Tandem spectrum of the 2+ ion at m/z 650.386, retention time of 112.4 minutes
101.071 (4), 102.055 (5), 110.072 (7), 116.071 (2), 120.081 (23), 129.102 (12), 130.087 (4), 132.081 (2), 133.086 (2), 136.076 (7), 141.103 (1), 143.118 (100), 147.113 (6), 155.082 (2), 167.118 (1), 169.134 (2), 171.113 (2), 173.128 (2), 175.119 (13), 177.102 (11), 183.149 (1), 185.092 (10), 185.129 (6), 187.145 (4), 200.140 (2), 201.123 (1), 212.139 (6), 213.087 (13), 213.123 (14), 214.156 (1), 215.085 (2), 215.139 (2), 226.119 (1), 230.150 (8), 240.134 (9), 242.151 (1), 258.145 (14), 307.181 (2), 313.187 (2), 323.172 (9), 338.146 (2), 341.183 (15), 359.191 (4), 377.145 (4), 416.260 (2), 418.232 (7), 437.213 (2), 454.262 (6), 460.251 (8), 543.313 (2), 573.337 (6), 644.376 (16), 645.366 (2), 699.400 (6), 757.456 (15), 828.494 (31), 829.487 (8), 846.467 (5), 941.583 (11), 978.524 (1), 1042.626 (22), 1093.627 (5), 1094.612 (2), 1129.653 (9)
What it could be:
* (+57.02)-LSTIALALGVER, probability 0.85
Modified residues: carbamidomethylation on the N-terminus
Monoisotopic mass: 1298.7558 Da
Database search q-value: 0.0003
Precursor neutral mass: 1298.757 Da
Order taken from the database: G9-E11
Peak annotations: y1 175.119, y4 460.251, y5 573.337, y6 644.376, y7 757.456, y8 828.494, y9 941.583, y10 1042.626, y11 1129.653, b1 171.113, b2 258.145, b3 359.191, b5 543.313, b2-H2O 240.134, b3-H2O 341.183, b4-H2O 454.262, a1 143.118, a2 230.150, internal IA 185.129, internal TI-CO 187.145, internal TI 215.139, internal ALG 242.151, Imm-E 102.055

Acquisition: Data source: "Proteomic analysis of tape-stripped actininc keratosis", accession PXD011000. The sample material stems from Homo sapiens. Recorded for this sample: material: skin stratum corneum (tape strip); clinical group: actinic keratosis lesion. Cleavage enzyme: trypsin. Fragmentation was carried out by HCD, with Q Exactive as the instrument.